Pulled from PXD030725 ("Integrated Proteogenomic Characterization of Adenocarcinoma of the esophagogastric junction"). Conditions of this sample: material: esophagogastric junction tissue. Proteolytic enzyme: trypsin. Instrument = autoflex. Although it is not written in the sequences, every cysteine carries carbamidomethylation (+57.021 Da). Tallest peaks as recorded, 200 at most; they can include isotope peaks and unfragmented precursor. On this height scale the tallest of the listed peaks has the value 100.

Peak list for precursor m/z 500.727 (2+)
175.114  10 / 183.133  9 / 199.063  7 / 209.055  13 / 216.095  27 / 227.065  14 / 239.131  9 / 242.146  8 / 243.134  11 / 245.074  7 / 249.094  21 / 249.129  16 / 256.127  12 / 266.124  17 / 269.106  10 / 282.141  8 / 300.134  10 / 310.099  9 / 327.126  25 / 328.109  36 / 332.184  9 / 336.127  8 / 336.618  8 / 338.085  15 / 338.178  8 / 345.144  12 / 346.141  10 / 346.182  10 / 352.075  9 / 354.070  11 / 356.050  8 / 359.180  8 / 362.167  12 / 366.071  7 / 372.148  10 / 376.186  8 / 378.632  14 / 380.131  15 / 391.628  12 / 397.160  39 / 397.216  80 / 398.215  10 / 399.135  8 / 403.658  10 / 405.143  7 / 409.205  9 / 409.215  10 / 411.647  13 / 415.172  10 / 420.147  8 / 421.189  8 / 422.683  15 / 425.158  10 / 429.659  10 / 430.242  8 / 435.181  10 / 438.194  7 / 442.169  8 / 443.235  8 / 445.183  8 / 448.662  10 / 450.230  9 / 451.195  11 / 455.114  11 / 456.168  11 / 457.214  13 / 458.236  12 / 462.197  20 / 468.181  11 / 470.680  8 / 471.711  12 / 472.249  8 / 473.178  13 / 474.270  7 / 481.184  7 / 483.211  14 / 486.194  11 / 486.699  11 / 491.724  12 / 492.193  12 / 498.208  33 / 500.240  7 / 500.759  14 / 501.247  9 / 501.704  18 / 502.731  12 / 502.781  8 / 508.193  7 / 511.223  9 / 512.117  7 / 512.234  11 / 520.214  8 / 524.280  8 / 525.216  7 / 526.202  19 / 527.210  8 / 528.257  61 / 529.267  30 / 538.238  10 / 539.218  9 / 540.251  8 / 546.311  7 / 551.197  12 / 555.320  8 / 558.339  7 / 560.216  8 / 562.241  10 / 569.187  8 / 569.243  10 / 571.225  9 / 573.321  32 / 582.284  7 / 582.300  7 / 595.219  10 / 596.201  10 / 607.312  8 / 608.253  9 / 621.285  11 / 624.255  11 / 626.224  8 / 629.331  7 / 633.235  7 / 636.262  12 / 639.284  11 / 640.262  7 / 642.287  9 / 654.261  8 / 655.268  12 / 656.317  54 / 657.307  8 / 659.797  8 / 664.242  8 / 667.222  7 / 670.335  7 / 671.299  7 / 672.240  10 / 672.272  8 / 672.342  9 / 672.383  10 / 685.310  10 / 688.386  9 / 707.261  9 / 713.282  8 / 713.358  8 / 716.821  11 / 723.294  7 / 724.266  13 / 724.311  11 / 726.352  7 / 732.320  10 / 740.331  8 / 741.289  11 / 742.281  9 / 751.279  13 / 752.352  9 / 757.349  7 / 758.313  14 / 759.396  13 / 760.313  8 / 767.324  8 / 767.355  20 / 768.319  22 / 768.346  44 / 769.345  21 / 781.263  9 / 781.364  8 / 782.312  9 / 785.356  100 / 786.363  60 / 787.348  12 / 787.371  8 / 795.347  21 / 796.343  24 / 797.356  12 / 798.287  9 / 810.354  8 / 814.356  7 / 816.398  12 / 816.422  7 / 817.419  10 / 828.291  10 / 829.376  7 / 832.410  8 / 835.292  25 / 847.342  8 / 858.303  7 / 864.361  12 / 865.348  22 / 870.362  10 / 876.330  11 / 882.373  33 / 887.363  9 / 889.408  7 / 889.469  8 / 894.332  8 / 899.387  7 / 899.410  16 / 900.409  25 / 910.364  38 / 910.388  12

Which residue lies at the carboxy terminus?
L/I = leucine or isoleucine.

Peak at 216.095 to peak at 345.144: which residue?
The separation is 129.049, consistent with glutamate (E) at residue mass 129.043.

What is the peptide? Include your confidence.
{"TNEQMHQL": "99%"}

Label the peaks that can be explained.
216.095 b2+; 243.134 y2-NH3+; 327.126 b3-H2O+; 328.109 b3-NH3+; 345.144 b3+; 372.148 int. NEQ; 397.160 int. QMH; 397.216 y3+; 398.215 y3+ 13C; 435.181 b7++; 456.168 b4-NH3+; 491.724 parent-H2O++; 511.223 y4-NH3+; 526.202 int. EQMH; 528.257 y4+; 639.284 y5-NH3+; 656.317 y5+; 723.294 b6-H2O+; 724.266 b6-NH3+; 741.289 b6+; 767.355 y6-H2O+; 768.346 y6-NH3+; 769.345 y6-NH3+ 13C; 785.356 y6+; 786.363 y6+ 13C; 787.371 y6+ 13C2; 882.373 y7-NH3+; 899.410 y7+

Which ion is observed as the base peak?
m/z 785.356 is due to y6+, that is, the last 6 residues (EQMHQL), charge 1+.

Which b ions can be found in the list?
b2, b3, b6 and b7.

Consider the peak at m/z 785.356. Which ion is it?
The peak at m/z 785.356 is the ion y6+, which here means the last 6 residues (EQMHQL), charge 1+.

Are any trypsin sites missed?
No missed sites.